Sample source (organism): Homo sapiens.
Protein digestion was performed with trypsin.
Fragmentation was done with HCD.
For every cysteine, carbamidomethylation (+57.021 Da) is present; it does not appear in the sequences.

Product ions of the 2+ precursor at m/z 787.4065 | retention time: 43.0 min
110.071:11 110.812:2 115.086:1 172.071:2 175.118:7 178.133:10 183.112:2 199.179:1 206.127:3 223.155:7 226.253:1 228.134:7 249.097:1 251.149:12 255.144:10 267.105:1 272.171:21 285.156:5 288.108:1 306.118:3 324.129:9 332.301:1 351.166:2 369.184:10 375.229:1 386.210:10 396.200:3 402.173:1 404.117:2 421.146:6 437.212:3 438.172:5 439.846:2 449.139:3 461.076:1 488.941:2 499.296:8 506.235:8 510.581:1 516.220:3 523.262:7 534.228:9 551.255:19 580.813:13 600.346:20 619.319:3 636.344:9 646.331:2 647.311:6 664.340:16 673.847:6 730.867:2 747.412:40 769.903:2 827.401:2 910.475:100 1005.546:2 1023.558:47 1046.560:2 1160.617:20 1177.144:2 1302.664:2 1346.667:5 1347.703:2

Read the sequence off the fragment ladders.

Converting the precursor at m/z 787.4065 (2+) to neutral mass gives 1572.798 Da.

y series | from C-terminus | start H2O + H+ (19.018):
y1 175.118: +156.100 = R
y2 272.171: +97.053 = P
y3 386.210: +114.039 = N
y4 499.296: +113.086 = L/I
y5 600.346: +101.050 = T
y6 747.412: +147.066 = F
y7 910.475: +163.063 = Y
y8 1023.558: +113.083 = L/I
y9 1160.617: +137.059 = H
MH+ minus the last y ion: 413.19 = an unread stretch

b ladder (N-terminus first), start = proton (1.007):
b2 228.134: +227.127 = a gap that may be A + R, or L/I + N, or Q + V (this step gives no order)
b3 285.156: +57.022 = G
b5 551.255: +266.099 = a gap that may be E + H (this step gives no order)
b6 664.340: +113.085 = L/I
b7 827.401: +163.061 = Y

Between the cleavages of b 285.156 and y 1160.617, by the precursor mass: 129.04 = E

Together the steps give [gap 227.127]GEHLYFTLNPR, with each open stretch written as its mass. I and L are not distinguished.

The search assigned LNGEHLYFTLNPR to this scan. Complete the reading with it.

227.127: LN, 227.127 by calculation
Total: 1572.805 Da calculated, 1572.798 Da from the precursor.

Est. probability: 99%
Assigned peaks:
imm(H) 110.071
int. NG 172.071
y1 175.118
int. HL-CO 223.155
b2 228.134
int. HL 251.149
y2-NH3 255.144
y2 272.171
b3 285.156
int. GEH-H2O 306.118
int. GEH 324.129
y3-NH3 369.184
y3 386.210
int. GEHL 437.212
int. NGEH 438.172
y4 499.296
a5 523.262
b5-NH3 534.228
b5 551.255
y9++ 580.813
y5 600.346
a6 636.344
b6-H2O 646.331
b6-NH3 647.311
b6 664.340
y11++ 673.847
y12++ 730.867
y6 747.412
b7 827.401
y7 910.475
y8-H2O 1005.546
y8 1023.558
y9 1160.617